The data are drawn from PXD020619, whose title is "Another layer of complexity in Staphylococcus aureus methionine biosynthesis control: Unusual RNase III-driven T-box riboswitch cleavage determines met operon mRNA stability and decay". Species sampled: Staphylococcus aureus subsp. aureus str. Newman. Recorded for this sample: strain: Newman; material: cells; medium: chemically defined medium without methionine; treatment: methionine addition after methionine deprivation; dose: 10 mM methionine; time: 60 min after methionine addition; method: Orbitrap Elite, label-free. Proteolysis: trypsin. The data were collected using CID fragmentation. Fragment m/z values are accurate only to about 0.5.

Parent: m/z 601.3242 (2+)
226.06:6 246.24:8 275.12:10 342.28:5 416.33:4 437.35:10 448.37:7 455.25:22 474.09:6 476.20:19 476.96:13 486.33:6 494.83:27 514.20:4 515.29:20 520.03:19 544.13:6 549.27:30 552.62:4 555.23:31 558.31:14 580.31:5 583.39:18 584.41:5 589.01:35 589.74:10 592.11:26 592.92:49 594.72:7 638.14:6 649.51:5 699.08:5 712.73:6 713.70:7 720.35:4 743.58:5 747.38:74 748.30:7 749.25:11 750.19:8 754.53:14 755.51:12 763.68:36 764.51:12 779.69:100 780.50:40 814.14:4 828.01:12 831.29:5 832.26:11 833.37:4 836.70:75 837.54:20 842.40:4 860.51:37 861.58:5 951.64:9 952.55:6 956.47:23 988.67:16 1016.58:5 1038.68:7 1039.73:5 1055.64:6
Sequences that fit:
#1 NVKLPSDSDVK: secure
Modified residues: none
Chemical formula: C51H88N14O19
Monoisotopic mass: 1200.6350 Da
Precursor mass error: -1.0 ppm
Explained intensity: 29%
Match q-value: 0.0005
Observed mass: 1200.634 Da
Fragment assignments: [(246.24, "y2"), (342.28, "b3"), (437.35, "b4-H2O"), (448.37, "y4"), (455.25, "b4"), (494.83, "y9^2"), (592.11, "parent-H2O^2"), (747.38, "y7"), (748.30, "y7 13C"), (754.53, "b7"), (842.40, "y8-H2O"), (860.51, "y8"), (861.58, "y8 13C"), (956.47, "b9"), (988.67, "y9"), (1038.68, "b10-NH3"), (1039.73, "b10-NH3 13C"), (1055.64, "b10")]